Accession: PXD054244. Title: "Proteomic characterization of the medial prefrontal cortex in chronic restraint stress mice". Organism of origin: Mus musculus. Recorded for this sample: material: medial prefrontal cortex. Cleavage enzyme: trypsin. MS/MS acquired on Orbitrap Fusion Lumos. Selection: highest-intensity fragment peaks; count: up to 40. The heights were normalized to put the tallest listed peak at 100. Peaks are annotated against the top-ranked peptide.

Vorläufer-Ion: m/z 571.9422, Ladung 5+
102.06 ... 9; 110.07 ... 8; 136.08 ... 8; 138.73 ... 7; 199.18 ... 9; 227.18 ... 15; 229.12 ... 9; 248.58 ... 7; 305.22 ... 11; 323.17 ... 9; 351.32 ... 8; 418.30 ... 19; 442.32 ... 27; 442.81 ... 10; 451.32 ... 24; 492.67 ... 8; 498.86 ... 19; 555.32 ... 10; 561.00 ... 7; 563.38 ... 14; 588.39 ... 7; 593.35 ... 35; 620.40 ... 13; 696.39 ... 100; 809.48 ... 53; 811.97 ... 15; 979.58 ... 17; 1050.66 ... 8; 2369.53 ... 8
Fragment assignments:
451.32	y1 +K(+304.21)
442.32	y2²⁺ +K(+304.21)
498.86	y3²⁺ +L
563.38	y4²⁺ +E
620.40	y5²⁺ +N
561.00	y10³⁺
593.35	y11³⁺ +P
418.30	b1 +(+304.21)-L
696.39	b3 +YD
809.48	b4 +I
979.58	b6 +LG
199.18	internal IL-CO
227.18	internal IL
229.12	internal DI
323.17	internal PPGA
102.06	immonium E
136.08	immonium Y
305.22	cleaved tag
Plausible peptides:
1) (+304.21)-LYDILGVPPGASENELK(+304.21)K(+304.21)	99%
Intensity explained: 81% | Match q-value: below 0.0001 | Source protein: DnaJ homolog subfamily A member 2 (Dnaja2, Q9QYJ0) | Measured neutral mass: 2854.675 Da